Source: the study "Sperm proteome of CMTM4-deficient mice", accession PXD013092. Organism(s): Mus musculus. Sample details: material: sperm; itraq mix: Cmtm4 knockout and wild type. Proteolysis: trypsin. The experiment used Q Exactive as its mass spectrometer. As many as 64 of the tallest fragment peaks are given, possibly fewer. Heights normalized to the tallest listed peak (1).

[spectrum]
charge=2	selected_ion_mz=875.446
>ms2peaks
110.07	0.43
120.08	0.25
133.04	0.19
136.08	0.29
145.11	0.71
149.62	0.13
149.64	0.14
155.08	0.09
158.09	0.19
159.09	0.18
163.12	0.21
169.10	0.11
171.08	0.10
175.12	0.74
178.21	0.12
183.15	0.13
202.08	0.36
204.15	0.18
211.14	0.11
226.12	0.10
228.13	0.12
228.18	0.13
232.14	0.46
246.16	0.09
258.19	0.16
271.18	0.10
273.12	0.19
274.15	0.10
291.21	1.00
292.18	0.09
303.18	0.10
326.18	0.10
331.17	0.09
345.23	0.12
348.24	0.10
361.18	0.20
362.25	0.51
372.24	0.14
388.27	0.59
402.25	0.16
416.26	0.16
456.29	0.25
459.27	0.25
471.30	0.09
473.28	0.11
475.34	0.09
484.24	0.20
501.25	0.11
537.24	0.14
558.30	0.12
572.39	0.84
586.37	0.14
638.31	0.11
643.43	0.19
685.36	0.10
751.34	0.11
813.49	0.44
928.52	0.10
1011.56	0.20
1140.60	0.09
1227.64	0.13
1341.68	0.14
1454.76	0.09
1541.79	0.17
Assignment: (itraq4)-SLNSEM(ox)DNILANLR (firm)
PTMs: an iTRAQ 4-plex tag on the N-terminus and oxidation on M6; Monoisotopic mass: 1748.8849 Da; Matched intensity: 32%; Cleavages seen: 9 of 13; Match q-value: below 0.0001; From protein: Trifunctional enzyme subunit alpha, mitochondrial (Hadha, Q8BMS1); Protein positions: 647-660; Taxon: Mus musculus; Observed mass: 1748.877 Da; Stretches of unproven order: S4-M6, N8-I9, N12-L13
Explained peaks: 175.12 = y1, 145.11 = whole tag, 232.14 = b1, 813.49 = y7, 459.27 = b3, 1011.56 = y9-CH4SO, 158.09 = y1-NH3, 204.15 = a1, 402.25 = y3, 586.37 = y5, 1341.68 = y12-CH4SO, 1227.64 = y11-CH4SO, 345.23 = b2, 473.28 = y4, 271.18 = y2-NH3, 928.52 = y8, 1454.76 = y13-CH4SO, 1140.60 = y10-CH4SO